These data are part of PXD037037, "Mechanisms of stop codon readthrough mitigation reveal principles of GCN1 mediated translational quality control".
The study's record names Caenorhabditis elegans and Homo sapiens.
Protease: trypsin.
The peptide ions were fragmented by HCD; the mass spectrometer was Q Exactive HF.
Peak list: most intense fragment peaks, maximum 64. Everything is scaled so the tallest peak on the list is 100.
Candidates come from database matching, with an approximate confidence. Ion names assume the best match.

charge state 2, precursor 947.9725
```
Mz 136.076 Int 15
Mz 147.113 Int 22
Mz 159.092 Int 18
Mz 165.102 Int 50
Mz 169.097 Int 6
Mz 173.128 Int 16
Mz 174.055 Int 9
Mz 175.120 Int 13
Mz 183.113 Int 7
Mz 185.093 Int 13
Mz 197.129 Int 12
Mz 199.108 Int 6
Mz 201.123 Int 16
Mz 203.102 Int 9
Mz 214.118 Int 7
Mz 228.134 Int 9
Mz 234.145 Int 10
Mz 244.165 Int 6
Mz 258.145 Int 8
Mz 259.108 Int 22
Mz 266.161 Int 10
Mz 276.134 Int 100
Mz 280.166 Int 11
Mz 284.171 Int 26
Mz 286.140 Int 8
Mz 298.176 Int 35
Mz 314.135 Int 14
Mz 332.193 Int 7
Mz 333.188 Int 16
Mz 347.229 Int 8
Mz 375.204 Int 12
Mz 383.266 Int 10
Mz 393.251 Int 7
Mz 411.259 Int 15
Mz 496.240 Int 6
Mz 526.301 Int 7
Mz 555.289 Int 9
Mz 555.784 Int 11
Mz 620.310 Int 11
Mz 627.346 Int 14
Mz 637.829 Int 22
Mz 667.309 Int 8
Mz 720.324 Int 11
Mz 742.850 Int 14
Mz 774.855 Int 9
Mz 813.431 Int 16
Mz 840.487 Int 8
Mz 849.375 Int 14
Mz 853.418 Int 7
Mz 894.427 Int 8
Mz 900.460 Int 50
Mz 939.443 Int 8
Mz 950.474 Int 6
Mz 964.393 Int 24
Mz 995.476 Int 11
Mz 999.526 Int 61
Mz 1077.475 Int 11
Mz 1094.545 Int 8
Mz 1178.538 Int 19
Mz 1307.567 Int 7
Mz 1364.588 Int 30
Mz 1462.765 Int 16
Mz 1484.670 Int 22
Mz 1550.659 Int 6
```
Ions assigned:
m/z 147.113: y1+ +K
m/z 496.240: y4+ +YGE
m/z 667.309: y6+ +GN
m/z 894.427: y8+ +VQ
m/z 995.476: y9+ +T
m/z 1094.545: y10+ +V
m/z 1462.765: y14+
m/z 203.102: b2+ +TT
m/z 900.460: b9+
m/z 258.145: y2-H2O+
m/z 185.093: b2-H2O+
m/z 314.135: b3-H2O+
m/z 136.076: imm. Y
Candidate: TTETPASLVTVQGNYGEK
Estimated confidence: very likely, 90%
Elemental formula: C81H131N21O31 | Calculated mass: 1893.9320 Da | Mass error: -0.8 ppm | Intensity explained: 19% | Bond coverage: 8 of 17 | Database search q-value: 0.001 | Species: Caenorhabditis elegans
Further peaks fit a co-eluting peptide: SLGSWGETIDESNADSAR, 2+, precursor 947.92. Ions: y1+ 175.120, b2+ 201.123, y3+ 333.188, y7+ 720.324, y9+ 964.393, y10+ 1077.475, y12+ 1307.567, y13+ 1364.588